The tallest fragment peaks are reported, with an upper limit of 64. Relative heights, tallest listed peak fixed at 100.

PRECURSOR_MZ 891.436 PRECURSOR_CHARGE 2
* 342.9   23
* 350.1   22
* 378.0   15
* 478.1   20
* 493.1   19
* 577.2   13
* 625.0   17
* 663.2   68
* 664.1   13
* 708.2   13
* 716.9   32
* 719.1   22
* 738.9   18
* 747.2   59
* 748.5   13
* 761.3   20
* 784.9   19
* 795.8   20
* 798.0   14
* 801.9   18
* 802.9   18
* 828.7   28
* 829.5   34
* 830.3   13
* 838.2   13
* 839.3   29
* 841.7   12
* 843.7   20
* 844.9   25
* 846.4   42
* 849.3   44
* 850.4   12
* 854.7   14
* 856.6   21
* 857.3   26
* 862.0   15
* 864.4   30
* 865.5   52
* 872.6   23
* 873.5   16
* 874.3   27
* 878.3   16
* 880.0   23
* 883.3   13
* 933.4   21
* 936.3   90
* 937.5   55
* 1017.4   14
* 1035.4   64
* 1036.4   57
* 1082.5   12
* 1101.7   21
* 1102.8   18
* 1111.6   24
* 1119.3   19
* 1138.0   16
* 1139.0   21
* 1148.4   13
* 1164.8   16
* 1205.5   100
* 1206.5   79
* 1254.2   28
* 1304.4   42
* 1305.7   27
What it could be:
* WYQVGIVSWGIDC[+57.0215]AK (prob. 0.99)
Mods: carbamidomethylation on C13
Elemental formula: C83H120N20O22S
Intensity explained: 49%
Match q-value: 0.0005
Neutral mass: 1780.857 Da
Residues the ladder does not order: W1-Y2, G10-I11, C13-K15
Peak labels:
378.0,y3
493.1,y4
663.2,y6
849.3,y7
936.3,y8
1035.4,y9
1148.4,y10
1205.5,y11
1304.4,y12
716.9,y13 2+
350.1,b2
478.1,b3
577.2,b4
747.2,b6
846.4,b7
933.4,b8
1119.3,b9
1017.4,y9-H2O
664.1,y6 iso1
850.4,y7 iso1
937.5,y8 iso1
1206.5,y11 iso1

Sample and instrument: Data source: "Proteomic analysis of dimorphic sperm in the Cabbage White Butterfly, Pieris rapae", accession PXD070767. Material from Pieris rapae rapae was analysed. Recorded for this sample: health: wild-caught adult male. Proteins were digested with trypsin. Fragmentation was carried out by CID, with Orbitrap Fusion Lumos as the instrument. Low-resolution MS/MS; allow 0.5 m/z on fragment masses.